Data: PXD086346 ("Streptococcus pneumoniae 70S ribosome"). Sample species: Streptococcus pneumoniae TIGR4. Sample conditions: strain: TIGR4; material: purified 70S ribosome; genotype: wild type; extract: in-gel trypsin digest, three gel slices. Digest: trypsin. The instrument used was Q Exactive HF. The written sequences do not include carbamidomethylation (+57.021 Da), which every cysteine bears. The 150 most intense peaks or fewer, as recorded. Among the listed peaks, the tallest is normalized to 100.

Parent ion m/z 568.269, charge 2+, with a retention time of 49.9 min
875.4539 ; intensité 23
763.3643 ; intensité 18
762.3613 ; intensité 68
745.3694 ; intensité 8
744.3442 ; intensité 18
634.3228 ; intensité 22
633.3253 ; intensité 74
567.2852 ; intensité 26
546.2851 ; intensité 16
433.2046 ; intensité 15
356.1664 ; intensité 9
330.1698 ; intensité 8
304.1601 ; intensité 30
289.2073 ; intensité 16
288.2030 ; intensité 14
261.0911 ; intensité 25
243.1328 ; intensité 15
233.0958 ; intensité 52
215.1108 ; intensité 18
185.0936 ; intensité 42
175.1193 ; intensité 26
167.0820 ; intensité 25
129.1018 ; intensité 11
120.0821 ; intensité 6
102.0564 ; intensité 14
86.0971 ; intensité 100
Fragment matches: y1 at 175.1193, y2 at 304.1601, y3 at 433.2046, y4 at 546.2851, y5 at 633.3253, y6 at 762.3613, y7 at 875.4539, b2 at 261.0911, y6-H2O at 744.3442, b3-H2O at 356.1664, a1 at 102.0564, a2 at 233.0958, int IE at 243.1328, Imm-L/I at 86.0971, y5 iso1 at 634.3228, y6 iso1 at 763.3643
ID: EMIESLEER 0.99
Modified residues: none; Molecular formula: C46H78N12O19S; Theoretical neutral mass: 1134.5227 Da; Cleavages seen: 7 of 8; Residues the ladder does not order: E1-M2